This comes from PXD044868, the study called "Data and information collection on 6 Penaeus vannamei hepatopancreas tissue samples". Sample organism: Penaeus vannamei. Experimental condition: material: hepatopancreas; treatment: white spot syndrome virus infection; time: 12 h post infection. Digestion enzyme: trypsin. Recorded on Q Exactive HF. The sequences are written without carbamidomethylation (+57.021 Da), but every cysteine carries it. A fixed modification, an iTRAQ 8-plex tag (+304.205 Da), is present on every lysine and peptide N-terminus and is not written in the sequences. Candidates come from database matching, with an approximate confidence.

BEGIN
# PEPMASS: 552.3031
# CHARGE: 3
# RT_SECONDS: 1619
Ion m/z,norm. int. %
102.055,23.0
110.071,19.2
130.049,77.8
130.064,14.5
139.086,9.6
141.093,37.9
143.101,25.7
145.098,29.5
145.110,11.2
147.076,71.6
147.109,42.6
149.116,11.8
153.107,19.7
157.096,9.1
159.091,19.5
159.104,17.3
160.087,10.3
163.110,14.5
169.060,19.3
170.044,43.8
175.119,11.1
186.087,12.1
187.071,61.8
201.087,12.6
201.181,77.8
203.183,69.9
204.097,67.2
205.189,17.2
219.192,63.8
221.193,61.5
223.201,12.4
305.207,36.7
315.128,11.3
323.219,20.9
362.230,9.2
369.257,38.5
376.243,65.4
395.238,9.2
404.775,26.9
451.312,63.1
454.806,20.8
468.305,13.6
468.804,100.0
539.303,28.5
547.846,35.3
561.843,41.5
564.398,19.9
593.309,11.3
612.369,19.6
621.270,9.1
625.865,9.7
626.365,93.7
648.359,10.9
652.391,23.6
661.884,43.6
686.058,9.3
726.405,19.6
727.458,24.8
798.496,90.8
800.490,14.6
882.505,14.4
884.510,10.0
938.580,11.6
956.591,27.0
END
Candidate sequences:
* KAQWEAEGQ: 0.99
Mods: only the fixed ones; Elemental formula: C59[13C]14H115N19[15N]2O22; Theoretical neutral mass: 1653.8936 Da; Error: -3.7 ppm; Explained intensity: 36%; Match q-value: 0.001
Peak identities: 102.06 is immonium E; 130.05 is y1-NH3+; 147.08 is y1+; 159.09 is immonium W; 186.09 is y2-H2O+; 187.07 is y2-NH3+; 204.10 is y2+; 315.13 is y3-H2O+; 369.26 is b1++; 404.78 is b2++; 468.80 is b3++; 561.84 is b4++; 626.37 is b5++; 661.88 is b6++; 726.41 is b7++